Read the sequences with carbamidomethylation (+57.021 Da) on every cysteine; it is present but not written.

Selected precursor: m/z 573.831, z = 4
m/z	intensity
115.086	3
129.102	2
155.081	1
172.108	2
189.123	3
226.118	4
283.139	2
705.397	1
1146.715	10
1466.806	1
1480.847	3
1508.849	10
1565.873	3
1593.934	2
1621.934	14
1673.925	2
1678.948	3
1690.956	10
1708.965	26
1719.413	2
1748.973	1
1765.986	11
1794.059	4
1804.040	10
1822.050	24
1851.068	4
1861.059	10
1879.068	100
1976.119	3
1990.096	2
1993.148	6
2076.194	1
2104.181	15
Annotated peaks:
189.123,y2
705.397,b12++
1508.849,b13
1621.934,b14
1708.965,b15
1822.050,b16
1879.068,b17
1976.119,b18
2104.181,b19
1690.956,b15-H2O
1804.040,b16-H2O
1861.059,b17-H2O
1480.847,a13
1593.934,a14
1794.059,a16
1851.068,a17
2076.194,a19
155.081,int. GP
226.118,int. PQ
283.139,int. GPQ
Proposed sequence: APRKGKEKKEEQVISLGPQVA
How sure: highly likely, 90%
PTMs: none
Explained intensity: 84%
Protein match: Small ribosomal subunit protein uS11 (RPS14, P62263)
Residues: 2-22
Measured neutral mass: 2291.295 Da

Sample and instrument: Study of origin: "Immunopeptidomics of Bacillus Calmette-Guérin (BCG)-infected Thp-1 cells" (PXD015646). Conditions of this sample: organism: Homo sapiens infected with Mycobacterium bovis BCG; strain: THP-1; material: macrophage-like cells (PMA-differentiated); treatment: infection with BCG-GFP; extract: HLA class I-bound peptides (W6/32 immunoprecipitation); fraction: pooled odd HPLC fractions. The samples were not digested with a protease. Instrument | Orbitrap Fusion Lumos.